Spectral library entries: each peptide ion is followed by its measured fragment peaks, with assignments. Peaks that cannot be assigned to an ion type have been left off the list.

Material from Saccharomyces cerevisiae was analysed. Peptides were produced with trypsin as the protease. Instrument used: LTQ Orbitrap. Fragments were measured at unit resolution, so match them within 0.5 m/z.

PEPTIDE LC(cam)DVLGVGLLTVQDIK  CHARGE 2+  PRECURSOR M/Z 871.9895
ion 601.39: 0.175 b5
ion 602.45: 0.183 y5
ion 703.59: 0.380 y6
ion 757.43: 0.464 b7
ion 816.57: 0.367 y7
ion 929.66: 0.223 y8
ion 986.59: 1.000 y9
ion 1085.84: 0.176 y10
ion 1142.72: 0.650 y11
ion 1222.66: 0.169 b12-18
ion 1240.72: 0.159 b12
Est. probability: 0.99